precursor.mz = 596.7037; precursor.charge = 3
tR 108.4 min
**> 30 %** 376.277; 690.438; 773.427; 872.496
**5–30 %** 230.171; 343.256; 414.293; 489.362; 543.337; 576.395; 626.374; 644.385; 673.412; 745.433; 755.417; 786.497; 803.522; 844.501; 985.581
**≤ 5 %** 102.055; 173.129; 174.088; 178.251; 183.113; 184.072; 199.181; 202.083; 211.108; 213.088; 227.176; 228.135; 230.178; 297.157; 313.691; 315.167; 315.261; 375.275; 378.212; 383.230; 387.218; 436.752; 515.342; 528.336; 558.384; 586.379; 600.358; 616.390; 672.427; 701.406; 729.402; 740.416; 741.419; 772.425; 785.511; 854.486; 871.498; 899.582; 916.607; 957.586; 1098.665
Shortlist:
#1 [+229.1629]-IAETEVIINSIK[+229.1629] (almost certain, 99%)
Elemental formula: C75[13C]8H144N16[15N]2O24; Explained intensity: 93%; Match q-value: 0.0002; Observed mass: 1787.089 Da
Fragment ions: 376.277 (y1 +K[+229.1629]) | 489.362 (y2 +I) | 576.395 (y3 +S) | 690.438 (y4 +N) | 803.522 (y5 +I) | 916.607 (y6 +I) | 343.256 (b1 +[+229.1629]-I) | 414.293 (b2 +A) | 543.337 (b3 +E) | 644.385 (b4 +T) | 773.427 (b5 +E) | 872.496 (b6 +V) | 985.581 (b7 +I) | 1098.665 (b8 +I) | 558.384 (y3-H2O) | 672.427 (y4-H2O) | 673.412 (y4-NH3) | 785.511 (y5-H2O) | 786.497 (y5-NH3) | 899.582 (y6-NH3) | 626.374 (b4-H2O) | 755.417 (b5-H2O) | 854.486 (b6-H2O) | 315.261 (a1) | 515.342 (a3) | 616.390 (a4) | 745.433 (a5) | 844.501 (a6) | 957.586 (a7) | 174.088 (internal NS-CO) | 184.072 (internal NS-H2O) | 199.181 (internal II-CO) | 202.083 (internal NS) | 227.176 (internal II) | 228.135 (internal IN) | 297.157 (internal INS-H2O) | 315.167 (internal INS) | 102.055 (immonium E) | 230.171 (intact tag)

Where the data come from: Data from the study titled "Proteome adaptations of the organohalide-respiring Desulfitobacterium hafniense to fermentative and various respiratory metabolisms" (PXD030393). The specimen is from Desulfitobacterium hafniense DCB-2. Experimental condition: strain: DCB-2; material: cells; extract: OFF-Gel peptide fraction; fraction: 02. Proteins were digested with trypsin. Instrument = Orbitrap Fusion Lumos; fragmentation = HCD.